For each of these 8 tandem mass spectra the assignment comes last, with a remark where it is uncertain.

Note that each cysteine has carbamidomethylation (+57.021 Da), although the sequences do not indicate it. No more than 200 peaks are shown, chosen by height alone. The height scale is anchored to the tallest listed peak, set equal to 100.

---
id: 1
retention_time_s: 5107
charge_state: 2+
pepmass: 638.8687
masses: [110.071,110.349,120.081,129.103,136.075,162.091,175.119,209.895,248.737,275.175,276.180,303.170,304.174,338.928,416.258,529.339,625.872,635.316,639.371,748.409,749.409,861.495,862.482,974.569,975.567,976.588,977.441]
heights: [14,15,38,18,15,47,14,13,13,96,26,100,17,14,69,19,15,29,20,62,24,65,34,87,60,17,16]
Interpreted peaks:
175.119,y1 +R
635.316,y5
748.409,y6 +L
861.495,y7 +I
974.569,y8 +L
303.170,b2 +(+26.02)-IY
416.258,b3 +L
529.339,b4 +I
275.175,a2
136.075,imm Y
276.180,a2 13C
304.174,b2 13C
749.409,y6 13C
975.567,y8 13C
Top hit: (+26.02)-IYLILEYAPR, 0.85 or another sequence or form, 0.15
PTMs: an acetaldehyde adduct on the N-terminus
Bonds covered: 5 of 9
Taxon: Homo sapiens

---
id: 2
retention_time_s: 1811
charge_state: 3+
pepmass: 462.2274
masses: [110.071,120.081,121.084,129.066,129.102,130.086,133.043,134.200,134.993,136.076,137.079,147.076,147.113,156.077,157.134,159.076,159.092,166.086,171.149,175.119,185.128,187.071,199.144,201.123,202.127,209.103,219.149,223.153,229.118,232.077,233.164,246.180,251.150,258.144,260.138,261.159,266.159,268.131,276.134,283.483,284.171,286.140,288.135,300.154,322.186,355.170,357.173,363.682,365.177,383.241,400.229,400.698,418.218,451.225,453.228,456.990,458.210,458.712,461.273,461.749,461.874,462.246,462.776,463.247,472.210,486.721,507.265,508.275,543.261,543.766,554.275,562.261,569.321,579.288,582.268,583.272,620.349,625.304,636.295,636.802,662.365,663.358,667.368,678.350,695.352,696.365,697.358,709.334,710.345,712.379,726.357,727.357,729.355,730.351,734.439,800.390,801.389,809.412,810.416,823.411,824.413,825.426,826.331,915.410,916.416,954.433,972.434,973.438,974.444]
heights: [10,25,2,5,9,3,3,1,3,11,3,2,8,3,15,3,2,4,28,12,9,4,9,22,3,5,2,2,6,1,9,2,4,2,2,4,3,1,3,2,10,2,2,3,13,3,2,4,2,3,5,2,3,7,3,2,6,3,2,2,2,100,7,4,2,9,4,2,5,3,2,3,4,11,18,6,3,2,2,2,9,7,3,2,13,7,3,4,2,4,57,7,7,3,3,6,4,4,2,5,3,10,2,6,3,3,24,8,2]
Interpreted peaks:
147.113,y1 +K
284.171,y2 +H
383.241,y3 +V
569.321,y4 +W
729.355,y5 +C
365.177,y5^2
800.390,y6 +A
400.698,y6^2
915.410,y7 +N(+0.98)
458.210,y7^2
972.434,y8 +G
486.721,y8^2
543.261,y9^2 +L
636.295,y11^2 +AD
185.128,b2 +IA
300.154,b3 +D
129.102,y1-18
130.086,y1-17
266.159,y2-18
157.134,a2
286.140,int(DLG)
110.071,imm H
133.043,imm C(cam)
159.092,imm W
458.712,y7^2 13C
543.766,y9^2 13C
636.802,y11^2 13C
801.389,y6 13C
916.416,y7 13C
973.438,y8 13C
974.444,y8 13C2
Top hit: IADLGN(+0.98)ACWVHK, 0.99
PTMs: deamidation on N6
Bonds covered: 11 of 11

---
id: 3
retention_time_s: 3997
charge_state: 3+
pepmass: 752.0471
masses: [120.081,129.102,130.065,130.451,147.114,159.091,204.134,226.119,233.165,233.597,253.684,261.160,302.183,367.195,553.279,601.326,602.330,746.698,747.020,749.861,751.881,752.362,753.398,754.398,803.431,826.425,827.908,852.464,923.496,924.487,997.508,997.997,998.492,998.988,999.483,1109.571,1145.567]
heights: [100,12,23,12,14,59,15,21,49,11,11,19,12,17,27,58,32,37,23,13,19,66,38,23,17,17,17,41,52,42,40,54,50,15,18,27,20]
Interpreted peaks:
147.114,y1 +K
204.134,y2 +G
367.195,y3 +Y
553.279,y4 +W
852.464,y7 +VSL
923.496,y8 +A
1109.571,y9 +W
601.326,b7
826.425,b9 +PQ
1145.567,b12 +N(+0.98)GF
129.102,y1-18
997.508,y18-18^2
997.997,y18-17^2
226.119,b3-17
120.081,imm F
159.091,imm W
602.330,b7 13C
998.492,y18-17^2 13C
998.988,y18-17^2 13C2
999.483,y18-17^2 13C3
Top hit: KGGVTSAPQN(+0.98)GFWAVSLWYGK, 0.85 or another sequence or form, 0.15
PTMs: deamidation on N10
Bonds covered: 9 of 20
Taxon: Homo sapiens

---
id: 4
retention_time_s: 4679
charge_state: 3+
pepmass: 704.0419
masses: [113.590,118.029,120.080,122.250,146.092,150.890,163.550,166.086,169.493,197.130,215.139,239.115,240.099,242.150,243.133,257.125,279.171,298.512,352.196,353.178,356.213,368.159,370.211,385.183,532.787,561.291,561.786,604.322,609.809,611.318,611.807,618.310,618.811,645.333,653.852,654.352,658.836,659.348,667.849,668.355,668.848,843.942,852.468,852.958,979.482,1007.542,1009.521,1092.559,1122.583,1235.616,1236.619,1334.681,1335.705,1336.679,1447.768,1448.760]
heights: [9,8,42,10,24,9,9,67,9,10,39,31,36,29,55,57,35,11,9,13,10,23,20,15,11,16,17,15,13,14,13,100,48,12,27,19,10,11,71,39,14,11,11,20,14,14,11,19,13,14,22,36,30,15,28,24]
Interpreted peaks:
166.086,y1 +F
279.171,y2 +L
243.133,b2 +LE
356.213,b3 +L
1007.542,b9
561.291,b10^2 +N
1235.616,b11 +N
618.310,b11^2
1334.681,b12 +V
667.849,b12^2
1447.768,b13 +L
658.836,b12-18^2
843.942,b15-17^2
215.139,a2
242.150,int(LQ)
257.125,int(QQ)
385.183,int(QQQ)
120.080,imm F
618.811,b11^2 13C
668.355,b12^2 13C
1448.760,b13 13C
Top hit: LELCAVHALNNVLQQQLF, 0.99
PTMs: only the fixed ones
Bonds covered: 9 of 17
Taxon: Homo sapiens

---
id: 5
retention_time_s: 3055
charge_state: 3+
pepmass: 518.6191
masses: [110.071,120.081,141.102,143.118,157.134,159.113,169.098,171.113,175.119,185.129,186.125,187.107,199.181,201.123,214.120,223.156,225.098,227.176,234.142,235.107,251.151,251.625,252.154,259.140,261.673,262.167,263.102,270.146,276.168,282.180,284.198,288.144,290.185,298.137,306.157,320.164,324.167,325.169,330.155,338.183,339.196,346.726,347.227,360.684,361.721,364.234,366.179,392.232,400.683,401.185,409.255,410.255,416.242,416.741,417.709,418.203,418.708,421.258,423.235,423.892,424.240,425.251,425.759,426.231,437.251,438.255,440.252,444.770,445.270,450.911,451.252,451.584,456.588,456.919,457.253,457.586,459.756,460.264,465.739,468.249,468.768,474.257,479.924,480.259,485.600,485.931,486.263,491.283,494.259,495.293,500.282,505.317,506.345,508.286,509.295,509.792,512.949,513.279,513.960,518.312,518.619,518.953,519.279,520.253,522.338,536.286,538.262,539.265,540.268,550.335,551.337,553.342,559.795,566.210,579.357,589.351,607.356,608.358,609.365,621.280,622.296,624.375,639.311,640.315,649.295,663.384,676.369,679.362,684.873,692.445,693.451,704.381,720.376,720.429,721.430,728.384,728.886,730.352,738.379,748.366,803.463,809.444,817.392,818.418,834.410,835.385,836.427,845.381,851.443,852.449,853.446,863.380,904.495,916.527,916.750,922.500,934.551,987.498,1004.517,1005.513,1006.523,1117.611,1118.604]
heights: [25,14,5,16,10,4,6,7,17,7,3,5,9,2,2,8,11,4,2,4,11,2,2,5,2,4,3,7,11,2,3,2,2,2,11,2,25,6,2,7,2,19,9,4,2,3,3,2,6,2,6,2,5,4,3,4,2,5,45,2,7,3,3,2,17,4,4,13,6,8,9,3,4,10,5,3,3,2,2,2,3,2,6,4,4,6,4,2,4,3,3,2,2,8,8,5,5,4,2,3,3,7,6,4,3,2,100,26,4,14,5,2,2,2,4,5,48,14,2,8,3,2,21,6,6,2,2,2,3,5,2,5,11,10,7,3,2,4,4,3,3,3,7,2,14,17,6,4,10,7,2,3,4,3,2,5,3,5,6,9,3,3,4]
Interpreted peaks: no assignments
Top hit: no confident match

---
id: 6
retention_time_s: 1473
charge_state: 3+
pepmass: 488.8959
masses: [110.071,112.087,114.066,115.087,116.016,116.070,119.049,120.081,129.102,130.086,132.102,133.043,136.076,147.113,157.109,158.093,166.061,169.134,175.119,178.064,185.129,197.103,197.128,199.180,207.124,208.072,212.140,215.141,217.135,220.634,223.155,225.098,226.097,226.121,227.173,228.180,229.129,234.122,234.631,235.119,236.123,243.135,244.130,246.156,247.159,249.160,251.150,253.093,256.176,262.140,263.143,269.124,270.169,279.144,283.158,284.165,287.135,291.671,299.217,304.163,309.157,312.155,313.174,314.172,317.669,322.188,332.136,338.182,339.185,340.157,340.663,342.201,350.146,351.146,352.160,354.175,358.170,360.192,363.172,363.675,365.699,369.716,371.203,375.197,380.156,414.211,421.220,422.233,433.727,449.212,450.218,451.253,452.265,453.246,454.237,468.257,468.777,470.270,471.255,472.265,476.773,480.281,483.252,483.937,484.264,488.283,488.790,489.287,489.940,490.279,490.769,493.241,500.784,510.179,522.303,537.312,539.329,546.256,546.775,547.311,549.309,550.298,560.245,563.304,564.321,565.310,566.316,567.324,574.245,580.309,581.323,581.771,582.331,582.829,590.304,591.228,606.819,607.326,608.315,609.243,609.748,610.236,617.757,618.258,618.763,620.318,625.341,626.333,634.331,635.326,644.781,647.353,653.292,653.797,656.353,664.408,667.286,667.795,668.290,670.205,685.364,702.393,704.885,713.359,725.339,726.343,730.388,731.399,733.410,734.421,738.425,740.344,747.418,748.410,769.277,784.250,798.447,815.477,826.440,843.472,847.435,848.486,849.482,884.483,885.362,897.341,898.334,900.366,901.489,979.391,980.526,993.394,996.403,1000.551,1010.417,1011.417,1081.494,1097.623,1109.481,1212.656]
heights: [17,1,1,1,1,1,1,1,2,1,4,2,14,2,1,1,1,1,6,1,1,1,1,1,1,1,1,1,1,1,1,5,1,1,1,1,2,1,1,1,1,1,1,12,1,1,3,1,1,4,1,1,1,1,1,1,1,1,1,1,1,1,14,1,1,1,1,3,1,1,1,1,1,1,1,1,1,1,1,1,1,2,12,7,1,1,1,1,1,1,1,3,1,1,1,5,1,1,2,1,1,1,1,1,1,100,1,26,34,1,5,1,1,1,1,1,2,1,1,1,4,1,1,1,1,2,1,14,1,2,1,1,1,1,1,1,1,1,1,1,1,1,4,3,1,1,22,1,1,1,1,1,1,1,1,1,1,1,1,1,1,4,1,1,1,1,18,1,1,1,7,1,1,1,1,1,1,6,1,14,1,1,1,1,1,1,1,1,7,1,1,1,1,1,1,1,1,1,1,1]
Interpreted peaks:
132.102,y1 +L
483.252,y4 +HDV
580.309,y5 +P
740.344,y6 +C
900.366,y7 +C
225.098,b2 +SH
338.182,b3 +L
565.310,b5 +LN
283.158,b5^2
725.339,b6 +C
363.172,b6^2
885.362,b7 +C
560.245,b9^2 +PH
617.757,b10^2 +D
667.286,b11^2 +V
996.403,y8-18
1109.481,y9-18
609.243,b10-17^2
197.103,a2
537.312,a5
110.071,imm H
133.043,imm C(cam)
339.185,b3 13C
363.675,b6^2 13C
566.316,b5 13C
609.748,b10-17^2 13C
618.258,b10^2 13C
618.763,b10^2 13C2
726.343,b6 13C
Top hit: SHLLNCCPHDVL, 0.95
PTMs: only the fixed ones
Bonds covered: 9 of 11
Taxon: Homo sapiens

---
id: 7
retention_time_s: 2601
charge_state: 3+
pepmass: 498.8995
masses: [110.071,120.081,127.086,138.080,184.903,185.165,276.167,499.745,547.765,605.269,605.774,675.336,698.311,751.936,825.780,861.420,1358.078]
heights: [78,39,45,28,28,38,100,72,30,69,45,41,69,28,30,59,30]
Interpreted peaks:
276.167,y2 +TR
547.765,y10^2
605.269,y11^2 +D
698.311,y12^2 +W
605.774,y11^2 13C
Top hit: VWDDGIIDPADTR and a sodium ion in place of a proton (+21.982 Da), position not fixed by the fragments, 0.40 or another sequence or form, 0.60

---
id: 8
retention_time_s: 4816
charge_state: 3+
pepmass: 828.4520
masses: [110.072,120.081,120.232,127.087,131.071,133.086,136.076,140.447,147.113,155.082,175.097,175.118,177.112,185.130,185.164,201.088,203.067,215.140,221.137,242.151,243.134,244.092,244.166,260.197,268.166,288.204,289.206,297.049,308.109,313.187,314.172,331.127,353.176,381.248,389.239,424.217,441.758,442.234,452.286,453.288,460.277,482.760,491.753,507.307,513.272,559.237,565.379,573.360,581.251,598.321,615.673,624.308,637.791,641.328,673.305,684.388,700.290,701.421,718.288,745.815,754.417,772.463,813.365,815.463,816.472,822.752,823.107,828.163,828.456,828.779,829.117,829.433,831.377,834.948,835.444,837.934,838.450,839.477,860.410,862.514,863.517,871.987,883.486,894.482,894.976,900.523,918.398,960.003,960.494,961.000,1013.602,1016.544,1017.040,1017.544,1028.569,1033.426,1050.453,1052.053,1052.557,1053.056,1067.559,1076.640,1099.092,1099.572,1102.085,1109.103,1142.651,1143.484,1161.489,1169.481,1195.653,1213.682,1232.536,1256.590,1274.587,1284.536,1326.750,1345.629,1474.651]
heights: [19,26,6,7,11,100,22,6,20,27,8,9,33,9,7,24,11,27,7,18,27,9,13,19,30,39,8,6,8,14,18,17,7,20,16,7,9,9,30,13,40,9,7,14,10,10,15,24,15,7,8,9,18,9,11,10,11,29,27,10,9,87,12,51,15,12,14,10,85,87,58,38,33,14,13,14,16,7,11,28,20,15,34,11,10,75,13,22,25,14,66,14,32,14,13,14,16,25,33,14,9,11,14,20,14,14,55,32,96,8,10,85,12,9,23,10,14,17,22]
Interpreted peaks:
175.118,y1 +R
288.204,y2 +L
815.463,y7
1067.559,y9 +HD
837.934,y14^2
894.482,y15^2 +L
960.003,y16^2 +M
1016.544,y17^2 +L
1052.053,y18^2 +A
155.082,b2 +(+26.02)-AG
268.166,b3 +L
381.248,b4 +L
452.286,b5 +A
565.379,b6 +L
834.948,b15^2
883.486,b16^2 +P
1099.572,y19-18^2
127.087,a2
828.456,precursor^3
110.072,imm H
289.206,y2 13C
453.288,b5 13C
816.472,y7 13C
835.444,b15^2 13C
894.976,y15^2 13C
1017.040,y17^2 13C
1017.544,y17^2 13C2
1052.557,y18^2 13C
1053.056,y18^2 13C2
Top hit: (+26.02)-AGLLALMLHQTIQHDPLTTDLR, 0.85 or another sequence or form, 0.15
PTMs: an acetaldehyde adduct on the N-terminus
Bonds covered: 12 of 21
Taxon: Homo sapiens

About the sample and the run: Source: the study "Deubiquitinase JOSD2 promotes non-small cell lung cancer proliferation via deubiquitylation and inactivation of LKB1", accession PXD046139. The sample was prepared from Homo sapiens. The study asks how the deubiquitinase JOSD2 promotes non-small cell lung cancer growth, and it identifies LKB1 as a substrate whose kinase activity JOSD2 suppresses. Experimental condition: material: cell lysate affinity pull-down. Protein cleavage by trypsin. Spectra were recorded on Q Exactive Plus using HCD fragmentation.